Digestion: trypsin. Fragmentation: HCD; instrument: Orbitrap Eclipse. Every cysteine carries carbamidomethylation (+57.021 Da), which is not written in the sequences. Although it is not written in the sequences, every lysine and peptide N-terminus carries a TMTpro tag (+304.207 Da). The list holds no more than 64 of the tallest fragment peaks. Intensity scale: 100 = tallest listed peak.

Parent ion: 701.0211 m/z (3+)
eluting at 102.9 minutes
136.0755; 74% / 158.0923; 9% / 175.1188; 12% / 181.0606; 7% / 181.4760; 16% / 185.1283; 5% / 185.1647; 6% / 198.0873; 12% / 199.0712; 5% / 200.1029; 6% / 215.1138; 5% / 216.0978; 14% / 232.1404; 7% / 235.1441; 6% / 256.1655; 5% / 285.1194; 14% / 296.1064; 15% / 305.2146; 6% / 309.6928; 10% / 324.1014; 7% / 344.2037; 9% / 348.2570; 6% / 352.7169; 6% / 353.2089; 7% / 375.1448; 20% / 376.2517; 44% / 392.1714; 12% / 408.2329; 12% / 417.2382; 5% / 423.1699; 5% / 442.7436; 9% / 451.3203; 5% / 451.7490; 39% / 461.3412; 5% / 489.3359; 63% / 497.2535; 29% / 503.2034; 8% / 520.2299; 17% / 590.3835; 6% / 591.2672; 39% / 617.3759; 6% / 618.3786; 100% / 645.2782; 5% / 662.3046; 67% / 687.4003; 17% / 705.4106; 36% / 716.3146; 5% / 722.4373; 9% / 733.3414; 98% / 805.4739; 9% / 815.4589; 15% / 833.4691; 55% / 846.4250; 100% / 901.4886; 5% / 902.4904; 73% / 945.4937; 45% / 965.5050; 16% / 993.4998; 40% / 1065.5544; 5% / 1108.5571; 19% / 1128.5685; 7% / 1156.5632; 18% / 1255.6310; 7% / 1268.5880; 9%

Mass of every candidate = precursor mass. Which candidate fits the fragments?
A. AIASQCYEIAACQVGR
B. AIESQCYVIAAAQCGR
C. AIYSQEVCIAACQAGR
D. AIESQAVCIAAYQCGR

The answer is B. b and y ions with a match: 4 for A, 19 for B, 9 for C and 10 for D.

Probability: 0.99
Peak annotations:
ion	m/z
y1+	175.12
y2+	232.14
y3+	392.17
y4+	520.23
y5+	591.27
y6+	662.30
y7+	733.34
y8+	846.43
y9+	945.49
y10+	1108.56
y11+	1268.59
b1+	376.25
b2+	489.34
b3+	618.38
b4+	705.41
b5+	833.47
b6+	993.50
b7+	1156.56
b8+	1255.63
y1-NH3+	158.09
y2-NH3+	215.11
y3-NH3+	375.14
y4-NH3+	503.20
y6-NH3+	645.28
y7-NH3+	716.31
b4-H2O+	687.40
b5-H2O+	815.46
a1+	348.26
a2+	461.34
a3+	590.38
a5+	805.47
a6+	965.51
a7+	1128.57
internal IA	185.13
internal SQ-H2O	198.09
internal AQ	200.10
internal SQ	216.10
internal IAA	256.17
internal CY-CO	296.11
internal CY	324.10
internal CYV	423.17
immonium Y	136.08
cleaved tag	305.21